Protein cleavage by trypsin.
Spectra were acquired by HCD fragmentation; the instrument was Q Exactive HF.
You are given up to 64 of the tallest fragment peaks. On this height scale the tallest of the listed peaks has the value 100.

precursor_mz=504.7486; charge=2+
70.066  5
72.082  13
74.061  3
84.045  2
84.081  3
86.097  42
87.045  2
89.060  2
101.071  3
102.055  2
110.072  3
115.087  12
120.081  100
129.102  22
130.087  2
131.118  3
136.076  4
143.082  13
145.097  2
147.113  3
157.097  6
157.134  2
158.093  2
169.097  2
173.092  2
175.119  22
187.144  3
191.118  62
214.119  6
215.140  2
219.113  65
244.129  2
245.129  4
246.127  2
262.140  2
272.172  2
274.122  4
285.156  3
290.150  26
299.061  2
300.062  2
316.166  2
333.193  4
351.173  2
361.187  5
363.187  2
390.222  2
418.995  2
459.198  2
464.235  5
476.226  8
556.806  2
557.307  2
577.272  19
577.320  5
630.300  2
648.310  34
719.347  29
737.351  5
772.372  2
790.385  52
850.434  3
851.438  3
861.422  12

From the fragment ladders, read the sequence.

The neutral mass is 1007.483 Da for the 2+ precursor at m/z 504.7486.

The y series is read from the C-terminus and starts from water plus a proton (19.018):
y1 175.119: +156.101 = R
y3 476.226: +301.107 = tentatively D + W, order unknown
y4 577.272: +101.046 = T
y5 648.310: +71.038 = A
y7 790.385: +142.075 = a gap consistent with A + A
y8 861.422: +71.037 = A
The whole peptide (MH+) lies 147.07 above the last y ion, matching F

b ions in order from the N-terminus, measured from a proton (1.007):
b2 219.113: +218.106 = tentatively A + F, order unknown
b3 290.150: +71.037 = A
b4 361.187: +71.037 = A
b(n) 719.347: +358.160 = an unresolved gap
Interval from the last b ion to the full peptide (MH+ less H2O): 271.13 = tentatively D + R, order unknown

b 719.347 plus y 476.226 differs from the neutral mass plus two protons by 186.08 = W
b 719.347 plus y 175.119 differs from the neutral mass plus two protons by 115.03 = D

The sequence assigned to this spectrum is FAAAATWDR, and its computed mass is 1007.482 Da.

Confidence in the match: almost certain, 99%
Peaks accounted for: 74.061: imm(T), 115.087: int AA-28, 120.081: imm(F), 143.082: int AA, 145.097: int AT-28, 158.093: y1-17, 173.092: int AT, 175.119: y1, 191.118: a2, 214.119: int AAA, 219.113: b2, 244.129: int AAT, 285.156: int AAAA, 290.150: b3, 333.193: a4, 351.173: y6-18(2+), 361.187: b4, 459.198: y3-17, 476.226: y3, 577.272: y4, 630.300: y5-18, 648.310: y5, 719.347: b7, 772.372: y7-18, 790.385: y7, 861.422: y8